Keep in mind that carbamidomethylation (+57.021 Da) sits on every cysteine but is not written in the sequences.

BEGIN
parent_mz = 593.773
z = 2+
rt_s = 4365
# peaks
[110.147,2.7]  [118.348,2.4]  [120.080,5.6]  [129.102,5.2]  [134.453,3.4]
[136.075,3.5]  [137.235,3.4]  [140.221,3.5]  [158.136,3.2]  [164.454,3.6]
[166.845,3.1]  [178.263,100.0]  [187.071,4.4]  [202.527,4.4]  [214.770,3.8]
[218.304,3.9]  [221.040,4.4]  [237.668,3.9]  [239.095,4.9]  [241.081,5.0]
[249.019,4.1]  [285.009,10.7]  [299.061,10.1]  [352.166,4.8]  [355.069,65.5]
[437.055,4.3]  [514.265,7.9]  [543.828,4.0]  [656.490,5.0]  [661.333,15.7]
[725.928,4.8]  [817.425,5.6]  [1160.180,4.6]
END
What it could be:
* [Gln->pyro-Glu]-QEEGVFGFYK (probable)
Elemental formula: C57H75N11O17
Share of listed intensity explained: 15%
Cleavages seen: 4 of 9
Source protein: Mitochondrial outer membrane protein SLC25A46 (SLC25A46, A0A096MMM2)
Protein positions: 378-387
Observed mass: 1185.531 Da
Order not shown by the fragments: Q1-E2, G4-V5, G7-K10
Fragment assignments:
120.080,immonium F
129.102,y1-H2O
136.075,immonium Y
241.081,b2
514.265,y4
661.333,y5
817.425,y7

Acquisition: Conditions of this sample: organism: Papio (baboon). Digest: trypsin. The fragmentation method was HCD, and the measurements were made on Orbitrap Fusion Lumos.